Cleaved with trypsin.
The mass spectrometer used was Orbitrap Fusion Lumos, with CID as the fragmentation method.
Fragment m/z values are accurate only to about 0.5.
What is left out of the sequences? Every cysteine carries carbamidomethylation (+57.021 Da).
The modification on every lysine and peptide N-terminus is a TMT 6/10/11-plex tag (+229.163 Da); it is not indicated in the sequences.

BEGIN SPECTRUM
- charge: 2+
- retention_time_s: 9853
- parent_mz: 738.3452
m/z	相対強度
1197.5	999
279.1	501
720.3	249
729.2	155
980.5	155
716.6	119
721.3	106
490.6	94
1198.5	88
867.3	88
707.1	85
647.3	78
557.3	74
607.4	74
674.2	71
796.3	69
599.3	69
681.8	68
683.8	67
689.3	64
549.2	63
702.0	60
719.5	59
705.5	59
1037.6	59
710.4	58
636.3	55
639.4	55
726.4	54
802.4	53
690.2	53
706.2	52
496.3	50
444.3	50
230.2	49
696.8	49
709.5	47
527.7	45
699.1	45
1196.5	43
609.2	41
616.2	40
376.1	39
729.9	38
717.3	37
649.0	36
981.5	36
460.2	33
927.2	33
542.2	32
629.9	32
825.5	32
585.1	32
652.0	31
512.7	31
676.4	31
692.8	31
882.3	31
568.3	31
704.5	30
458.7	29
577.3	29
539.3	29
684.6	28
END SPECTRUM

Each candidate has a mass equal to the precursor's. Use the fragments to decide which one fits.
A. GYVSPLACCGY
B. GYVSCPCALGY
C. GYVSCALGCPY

Candidate C, GYVSCALGCPY.

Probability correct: 0.99
Matched peaks: 1197.5: b9 | 279.1: y2 | 729.2: parent-H2O^2 | 980.5: b7 | 1198.5: b9 iso1 | 867.3: b6 | 796.3: b5 | 549.2: b3 | 1037.6: b8 | 636.3: b4 | 496.3: y4 | 609.2: y5 | 981.5: b7 iso1 | 927.2: y8